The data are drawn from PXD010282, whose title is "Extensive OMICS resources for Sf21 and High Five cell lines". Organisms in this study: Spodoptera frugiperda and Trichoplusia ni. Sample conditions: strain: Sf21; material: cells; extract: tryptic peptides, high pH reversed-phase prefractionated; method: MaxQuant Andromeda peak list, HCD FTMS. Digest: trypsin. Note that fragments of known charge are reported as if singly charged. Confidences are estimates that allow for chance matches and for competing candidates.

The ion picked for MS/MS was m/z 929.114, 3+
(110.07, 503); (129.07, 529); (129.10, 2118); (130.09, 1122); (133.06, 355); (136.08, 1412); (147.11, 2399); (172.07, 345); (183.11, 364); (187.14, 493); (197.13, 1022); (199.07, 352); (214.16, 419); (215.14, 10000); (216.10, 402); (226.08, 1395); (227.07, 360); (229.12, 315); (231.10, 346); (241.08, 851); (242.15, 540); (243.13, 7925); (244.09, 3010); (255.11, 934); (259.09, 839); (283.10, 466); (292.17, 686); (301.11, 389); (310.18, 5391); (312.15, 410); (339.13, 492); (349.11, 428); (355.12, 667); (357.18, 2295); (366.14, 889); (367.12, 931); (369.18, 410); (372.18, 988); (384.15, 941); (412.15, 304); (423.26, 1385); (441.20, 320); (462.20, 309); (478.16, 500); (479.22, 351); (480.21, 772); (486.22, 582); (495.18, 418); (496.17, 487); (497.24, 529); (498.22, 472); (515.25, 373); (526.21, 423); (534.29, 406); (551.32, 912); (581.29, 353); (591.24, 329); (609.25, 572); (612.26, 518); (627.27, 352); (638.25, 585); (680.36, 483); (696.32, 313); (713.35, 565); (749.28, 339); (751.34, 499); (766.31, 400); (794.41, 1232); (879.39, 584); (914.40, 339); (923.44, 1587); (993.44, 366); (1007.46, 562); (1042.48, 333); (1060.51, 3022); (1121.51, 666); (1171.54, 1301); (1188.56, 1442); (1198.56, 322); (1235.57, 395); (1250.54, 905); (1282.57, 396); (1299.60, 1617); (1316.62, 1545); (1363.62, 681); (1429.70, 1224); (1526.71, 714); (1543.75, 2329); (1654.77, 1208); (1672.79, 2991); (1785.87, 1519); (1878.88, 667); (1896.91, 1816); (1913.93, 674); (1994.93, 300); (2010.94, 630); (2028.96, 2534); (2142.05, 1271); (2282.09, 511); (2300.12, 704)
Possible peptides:
#1 LEENGTLDQIENLQQHENEQIYK: 99%
PTMs: none | Share of listed intensity explained: 75% | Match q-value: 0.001 | Source protein: Importin subunit alpha (LOC118280503, A0A2H1VR97) | Position in protein: 448-470 | Organism: Spodoptera frugiperda | Precursor neutral mass: 2784.320 Da | Residues whose order the peaks leave open: L1-E2, G5-T6
Assignments: {"H immonium": 110.07, "y1-H2O": 129.10, "y1-NH3": 130.09, "Y immonium": 136.08, "y1": 147.11, "NG internal": 172.07, "QI-CO internal": 214.16, "a2": 215.14, "EN-CO internal": 216.10, "EN-H2O internal": 226.08, "LD internal": 229.12, "EE-CO internal": 231.10, "EE-H2O internal": 241.08, "QI internal": 242.15, "b2": 243.13, "EN internal": 244.09, "EE internal": 259.09, "ENG-H2O internal": 283.10, "y2-H2O": 292.17, "ENG internal": 301.11, "y2": 310.18, "LDQ internal": 357.18, "b3": 372.18, "y3": 423.26, "b4": 486.22, "b5-NH3": 526.21, "y4-NH3": 534.29, "y4": 551.32, "b6-NH3": 627.27, "y5": 680.36, "y6": 794.41, "y7": 923.44, "y8": 1060.51, "y9-NH3": 1171.54, "y9": 1188.56, "y10-NH3": 1299.60, "y10": 1316.62, "y11": 1429.70, "y12": 1543.75, "y13-H2O": 1654.77, "y13": 1672.79, "y14": 1785.87, "y15-NH3": 1896.91, "y15": 1913.93, "y16-H2O": 2010.94, "y16": 2028.96, "y17": 2142.05, "y19-H2O": 2282.09, "y19": 2300.12}